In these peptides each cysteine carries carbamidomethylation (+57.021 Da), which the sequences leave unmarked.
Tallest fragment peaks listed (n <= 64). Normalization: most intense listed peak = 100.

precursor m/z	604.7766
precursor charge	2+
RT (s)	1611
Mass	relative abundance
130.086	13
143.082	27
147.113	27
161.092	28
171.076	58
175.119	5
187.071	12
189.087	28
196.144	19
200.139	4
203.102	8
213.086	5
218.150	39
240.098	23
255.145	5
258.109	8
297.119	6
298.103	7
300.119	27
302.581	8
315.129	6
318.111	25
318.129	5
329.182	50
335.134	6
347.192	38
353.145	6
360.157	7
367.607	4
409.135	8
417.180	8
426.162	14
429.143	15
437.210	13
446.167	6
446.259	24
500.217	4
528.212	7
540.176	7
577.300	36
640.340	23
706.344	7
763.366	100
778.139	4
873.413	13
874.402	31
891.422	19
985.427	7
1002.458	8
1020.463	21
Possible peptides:
1. STEQGEMVEAK	99%
Modifications: none
Chemical formula: C48H81N13O21S
Monoisotopic mass: 1207.5391 Da
Share of listed intensity explained: 79%
Protein: phosphoenolpyruvate carboxylase (KK1_025033, A0A151SE33)
Species: Cajanus cajan
Precursor neutral mass: 1207.539 Da
Peak identities:
- 130.086: y1-NH3
- 147.113: y1
- 161.092: a2
- 171.076: b2-H2O
- 187.071: int(GE)
- 189.087: b2
- 200.139: y2-H2O
- 218.150: y2
- 240.098: int(EQ-H2O)
- 258.109: int(EQ)
- 297.119: int(EQG-H2O)
- 300.119: b3-H2O
- 315.129: int(EQG)
- 318.111: int(GEM)
- 318.129: b3
- 329.182: y3-H2O
- 347.192: y3
- 360.157: int(EMV)
- 417.180: int(GEMV)
- 437.210: y8-H2O(2+)
- 446.167: int(QGEM)
- 446.259: y4
- 577.300: y5
- 706.344: y6
- 763.366: y7
- 873.413: y8-H2O
- 874.402: y8-NH3
- 891.422: y8
- 1002.458: y9-H2O
- 1020.463: y9

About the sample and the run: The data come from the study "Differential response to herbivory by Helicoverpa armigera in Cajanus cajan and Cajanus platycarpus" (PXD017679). Source organism: Cajanus cajan. Sample conditions: material: leaf. Proteolysis: trypsin. Which instrument? Q Exactive HF.